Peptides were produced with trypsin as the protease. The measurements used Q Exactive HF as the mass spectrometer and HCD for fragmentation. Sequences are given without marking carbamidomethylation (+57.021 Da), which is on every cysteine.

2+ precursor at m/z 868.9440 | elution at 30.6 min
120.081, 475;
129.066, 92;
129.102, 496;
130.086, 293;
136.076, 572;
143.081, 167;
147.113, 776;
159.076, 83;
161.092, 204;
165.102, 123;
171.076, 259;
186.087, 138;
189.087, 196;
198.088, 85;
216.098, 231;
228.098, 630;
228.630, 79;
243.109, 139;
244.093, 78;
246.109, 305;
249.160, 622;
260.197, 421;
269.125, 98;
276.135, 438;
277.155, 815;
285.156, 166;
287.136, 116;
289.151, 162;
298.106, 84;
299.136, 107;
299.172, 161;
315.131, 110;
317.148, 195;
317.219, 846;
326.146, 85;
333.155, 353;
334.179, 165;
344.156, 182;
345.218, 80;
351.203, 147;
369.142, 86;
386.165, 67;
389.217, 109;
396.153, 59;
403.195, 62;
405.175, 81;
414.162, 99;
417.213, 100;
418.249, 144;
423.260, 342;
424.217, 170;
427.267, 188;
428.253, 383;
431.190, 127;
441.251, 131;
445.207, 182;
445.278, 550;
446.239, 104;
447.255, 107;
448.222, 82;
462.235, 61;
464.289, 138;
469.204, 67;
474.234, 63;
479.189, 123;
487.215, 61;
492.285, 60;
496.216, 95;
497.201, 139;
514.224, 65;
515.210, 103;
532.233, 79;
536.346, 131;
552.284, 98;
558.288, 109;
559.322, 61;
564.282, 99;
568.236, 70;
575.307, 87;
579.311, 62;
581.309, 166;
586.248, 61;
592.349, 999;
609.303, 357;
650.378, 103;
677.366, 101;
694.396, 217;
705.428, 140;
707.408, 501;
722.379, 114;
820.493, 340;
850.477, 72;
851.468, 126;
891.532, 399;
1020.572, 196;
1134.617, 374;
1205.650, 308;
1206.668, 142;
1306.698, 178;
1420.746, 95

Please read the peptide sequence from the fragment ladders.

The uncharged mass of the precursor at m/z 868.9440 (2+) is 1735.873 Da.

y series read C-terminus first; origin at water plus a proton (19.018):
y1 147.113: +128.095 = K
y2 260.197: +113.084 = L/I
y3 423.260: +163.063 = Y
y4 536.346: +113.086 = L/I
y6 707.408: +171.062 = possibly G + N (order not shown)
y7 820.493: +113.085 = L/I
y8 891.532: +71.039 = A
y9 1020.572: +129.040 = E
y10 1134.617: +114.045 = N
y11 1205.650: +71.033 = A
y12 1306.698: +101.048 = T
y13 1420.746: +114.048 = N
Between the last y ion and the whole peptide (MH+): 316.13 = possibly C(+57.02) + R (order not shown)

For the b series, read from the N-terminus and start from a proton (1.007):
b2 189.087: +188.080 = possibly G + M, or S + T (order not shown)
b3 246.109: +57.022 = G
b4 317.148: +71.039 = A
b5 431.190: +114.042 = N
b6 532.233: +101.043 = T

What the steps support is [188.080 Da]GANTANEAL[171.062 Da]LYLK; they leave the rest open. Each L may be isoleucine.

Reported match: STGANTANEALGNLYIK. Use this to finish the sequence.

188.080: ST, 188.080 by calculation
171.062: GN, 171.064 by calculation
Calculated mass 1735.874 Da; observed 1735.873 Da.

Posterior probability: 99%
Ion assignments: y1 (147.11), y2 (260.20), y3 (423.26), y4 (536.35), y6 (707.41), y7 (820.49), y8 (891.53), y9 (1020.57), y10 (1134.62), y11 (1205.65), y12 (1306.70), y13 (1420.75), b2 (189.09), b3 (246.11), b4 (317.15), b5 (431.19), b6 (532.23), y1-H2O (129.10), y1-NH3 (130.09), b2-H2O (171.08), b3-H2O (228.10), b4-H2O (299.14), b5-NH3 (414.16), b6-H2O (514.22), b6-NH3 (515.21), b7-NH3 (586.25), a2 (161.09), a4 (289.15), a5 (403.20), int GAN (243.11), int ANT-H2O (269.13), int LGN (285.16), int ANT (287.14), int ANE (315.13), int TGAN (344.16), int ANEA (386.17), int GNLY (448.22), immonium Y (136.08)